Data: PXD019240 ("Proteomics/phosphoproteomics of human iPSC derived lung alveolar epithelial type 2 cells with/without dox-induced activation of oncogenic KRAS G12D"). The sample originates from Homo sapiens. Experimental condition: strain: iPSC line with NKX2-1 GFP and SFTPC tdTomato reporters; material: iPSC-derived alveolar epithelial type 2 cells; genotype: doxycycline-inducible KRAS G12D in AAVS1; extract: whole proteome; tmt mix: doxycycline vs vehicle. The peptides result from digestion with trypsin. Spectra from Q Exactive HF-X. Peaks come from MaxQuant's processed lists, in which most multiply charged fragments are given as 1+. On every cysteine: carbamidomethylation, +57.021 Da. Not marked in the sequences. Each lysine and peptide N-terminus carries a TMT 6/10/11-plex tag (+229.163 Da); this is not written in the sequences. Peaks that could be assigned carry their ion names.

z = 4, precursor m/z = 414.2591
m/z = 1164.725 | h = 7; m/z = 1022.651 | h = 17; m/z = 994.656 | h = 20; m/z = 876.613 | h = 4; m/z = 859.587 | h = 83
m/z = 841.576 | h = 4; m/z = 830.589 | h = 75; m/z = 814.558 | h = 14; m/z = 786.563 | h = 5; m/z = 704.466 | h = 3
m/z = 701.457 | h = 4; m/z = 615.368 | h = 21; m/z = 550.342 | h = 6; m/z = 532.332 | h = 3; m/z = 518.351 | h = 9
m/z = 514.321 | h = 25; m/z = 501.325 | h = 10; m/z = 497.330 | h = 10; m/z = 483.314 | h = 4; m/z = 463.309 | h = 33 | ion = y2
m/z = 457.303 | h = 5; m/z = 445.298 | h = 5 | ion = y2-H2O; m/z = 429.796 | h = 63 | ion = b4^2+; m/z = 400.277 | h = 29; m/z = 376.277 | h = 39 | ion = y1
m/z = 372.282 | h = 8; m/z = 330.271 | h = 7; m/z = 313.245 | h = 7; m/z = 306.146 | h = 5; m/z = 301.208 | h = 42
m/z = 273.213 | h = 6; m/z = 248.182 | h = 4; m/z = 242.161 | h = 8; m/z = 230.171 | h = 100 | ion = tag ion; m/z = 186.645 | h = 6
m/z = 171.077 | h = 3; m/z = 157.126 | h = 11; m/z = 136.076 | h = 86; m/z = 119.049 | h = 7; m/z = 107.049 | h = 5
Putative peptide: KALSEFGSK - probable, 90%
Molecular formula: C67[13C]12H131N14[15N]3O20
Monoisotopic mass: 1653.0070 Da
Share of listed intensity explained: 30%
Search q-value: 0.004
Protein's organism: Homo sapiens
Observed mass: 1653.007 Da
Residues the ladder does not order: K1-S4, E5-G7